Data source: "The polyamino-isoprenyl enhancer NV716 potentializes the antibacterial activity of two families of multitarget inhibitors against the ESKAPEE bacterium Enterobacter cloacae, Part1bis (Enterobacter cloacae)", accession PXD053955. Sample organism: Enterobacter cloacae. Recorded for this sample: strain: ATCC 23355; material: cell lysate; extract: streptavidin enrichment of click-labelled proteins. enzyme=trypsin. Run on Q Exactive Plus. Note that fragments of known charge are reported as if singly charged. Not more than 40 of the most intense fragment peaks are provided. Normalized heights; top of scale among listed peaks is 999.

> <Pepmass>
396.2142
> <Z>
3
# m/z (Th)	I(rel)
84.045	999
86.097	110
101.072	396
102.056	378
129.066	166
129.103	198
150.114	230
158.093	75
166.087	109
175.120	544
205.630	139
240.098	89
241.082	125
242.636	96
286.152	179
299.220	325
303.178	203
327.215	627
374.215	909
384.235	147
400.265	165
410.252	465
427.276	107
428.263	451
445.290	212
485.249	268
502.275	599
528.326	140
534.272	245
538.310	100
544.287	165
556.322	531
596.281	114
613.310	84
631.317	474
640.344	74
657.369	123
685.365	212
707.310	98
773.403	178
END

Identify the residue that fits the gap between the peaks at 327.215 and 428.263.
Taking the difference yields 101.048, in agreement with threonine (T), residue mass 101.048.

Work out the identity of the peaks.
175.120 is y1, 303.178 is y2, 374.215 is y3, 502.275 is y4, 631.317 is y5, 327.215 is b3, 428.263 is b4, 556.322 is b5, 685.365 is b6, 158.093 is y1-NH3, 286.152 is y2-NH3, 485.249 is y4-NH3, 613.310 is y5-H2O, 410.252 is b4-H2O, 205.630 is b4-H2O^2, 538.310 is b5-H2O, 299.220 is a3, 400.265 is a4, 528.326 is a5, 657.369 is a6, 84.045 is imm. E-H2O, 86.097 is imm. L/I, 101.072 is imm. Q, 102.056 is imm. E

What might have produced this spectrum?
RGITQEQAQR (secure)